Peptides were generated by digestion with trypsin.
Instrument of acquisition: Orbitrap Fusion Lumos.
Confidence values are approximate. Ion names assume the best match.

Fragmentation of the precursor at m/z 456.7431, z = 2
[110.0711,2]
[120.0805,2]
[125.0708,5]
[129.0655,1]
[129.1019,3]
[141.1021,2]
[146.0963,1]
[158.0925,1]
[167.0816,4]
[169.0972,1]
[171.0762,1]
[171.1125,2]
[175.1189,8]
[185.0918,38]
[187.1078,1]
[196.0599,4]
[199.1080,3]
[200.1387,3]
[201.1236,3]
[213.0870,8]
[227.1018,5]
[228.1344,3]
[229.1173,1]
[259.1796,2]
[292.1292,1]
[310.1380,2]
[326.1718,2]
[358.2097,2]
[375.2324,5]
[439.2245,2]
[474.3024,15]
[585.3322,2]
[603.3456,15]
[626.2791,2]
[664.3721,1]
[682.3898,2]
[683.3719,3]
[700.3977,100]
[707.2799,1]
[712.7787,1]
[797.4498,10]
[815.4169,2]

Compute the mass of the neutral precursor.
911.472 Da, the result of (m/z minus 1.00728) times 2.

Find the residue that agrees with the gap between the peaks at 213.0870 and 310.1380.
The residue matching the gap of 97.0510 is proline (P), residue mass 97.0528.

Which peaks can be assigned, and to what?
mz,ion
175.1189,y1 +R
375.2324,y3 +SL
474.3024,y4 +V
603.3456,y5 +E
700.3977,y6 +P
797.4498,y7 +P
213.0870,b2 +DP
310.1380,b3 +P
158.0925,y1-17
358.2097,y3-17
585.3322,y5-18
682.3898,y6-18
683.3719,y6-17
292.1292,b3-18
185.0918,a2
169.0972,int VS-18
187.1078,int VS
199.1080,int PE-28
201.1236,int SL
227.1018,int PE
229.1173,int EV
326.1718,int PEV

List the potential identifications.
DPPEVSLR
Assignment confidence: almost certain, 99%
Other candidates: none

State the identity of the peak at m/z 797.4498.
The peak at m/z 797.4498 belongs to y7, i.e. the last 7 residues (PPEVSLR), charge 1+.

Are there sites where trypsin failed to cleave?
Missed sites: 0.

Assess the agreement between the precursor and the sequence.
The theoretical value, m/z 456.7429, yields a relative error of +0.4 ppm.